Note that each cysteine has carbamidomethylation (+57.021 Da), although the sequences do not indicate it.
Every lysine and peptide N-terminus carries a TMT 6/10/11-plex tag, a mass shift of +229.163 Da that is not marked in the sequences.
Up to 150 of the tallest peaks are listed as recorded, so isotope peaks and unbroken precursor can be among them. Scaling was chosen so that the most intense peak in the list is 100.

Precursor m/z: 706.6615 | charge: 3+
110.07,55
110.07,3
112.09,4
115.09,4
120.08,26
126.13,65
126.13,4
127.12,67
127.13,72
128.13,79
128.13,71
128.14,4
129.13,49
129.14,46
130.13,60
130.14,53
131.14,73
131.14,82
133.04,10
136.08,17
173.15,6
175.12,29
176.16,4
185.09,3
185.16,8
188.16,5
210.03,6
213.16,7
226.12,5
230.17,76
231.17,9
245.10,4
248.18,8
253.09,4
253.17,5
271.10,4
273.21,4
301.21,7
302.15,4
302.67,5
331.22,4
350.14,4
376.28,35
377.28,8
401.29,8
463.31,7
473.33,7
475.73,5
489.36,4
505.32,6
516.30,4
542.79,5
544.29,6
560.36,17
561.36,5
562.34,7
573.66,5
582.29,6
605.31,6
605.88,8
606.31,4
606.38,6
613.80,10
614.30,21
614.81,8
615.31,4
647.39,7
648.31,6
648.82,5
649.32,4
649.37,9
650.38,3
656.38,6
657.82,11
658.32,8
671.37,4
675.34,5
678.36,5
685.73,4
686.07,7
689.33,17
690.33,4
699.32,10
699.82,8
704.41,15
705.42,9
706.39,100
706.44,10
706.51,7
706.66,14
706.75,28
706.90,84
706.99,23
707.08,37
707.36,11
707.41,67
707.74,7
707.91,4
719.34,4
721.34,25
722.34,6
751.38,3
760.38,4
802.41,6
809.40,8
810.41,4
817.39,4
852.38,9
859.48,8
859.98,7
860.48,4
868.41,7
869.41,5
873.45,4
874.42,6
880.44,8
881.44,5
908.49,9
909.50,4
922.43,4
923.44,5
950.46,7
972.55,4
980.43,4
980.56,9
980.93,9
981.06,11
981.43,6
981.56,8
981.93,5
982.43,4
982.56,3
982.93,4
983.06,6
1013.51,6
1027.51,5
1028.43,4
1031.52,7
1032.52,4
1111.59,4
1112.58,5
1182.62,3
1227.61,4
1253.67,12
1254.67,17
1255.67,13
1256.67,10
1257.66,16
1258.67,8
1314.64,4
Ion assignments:
reporter: 131.14
reporter: 128.13
tag ion: 230.17
reporter: 131.14
reporter: 127.13
reporter: 128.13
reporter: 127.12
reporter: 126.13
reporter: 130.13
reporter: 130.14
reporter: 129.13
reporter: 129.14
y1: 175.12
imm F: 120.08
b5: 721.34
precursor^3+i: 706.99
precursor^3: 706.66
y11^2: 699.32
imm C(cam): 133.04
tag ion+i: 231.17
y11^2+i: 699.82
b6: 868.41
b1: 301.21
y7-NH3: 874.42
b5+i: 722.34
b6+i: 869.41
y4^2: 302.67
b7: 1028.43
y2: 331.22
reporter: 126.13
a1: 273.21
imm R-NH3: 112.09
y6-NH3: 817.39
reporter: 128.14
First choice: AMSSDFCAQGTEICRR
ID confidence: very high
Modifications: only the fixed ones
Theoretical neutral mass: 2116.9655 Da
Precursor mass error: -1.3 ppm
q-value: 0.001
Observed mass: 2116.963 Da
Stretches of unproven order: M2-D5, A8-E12, I13-C14

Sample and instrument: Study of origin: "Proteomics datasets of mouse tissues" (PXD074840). This sample is of Mus musculus origin. Proteolysis was carried out with trypsin. The spectra come from Orbitrap Exploris 240, and fragmentation was by HCD.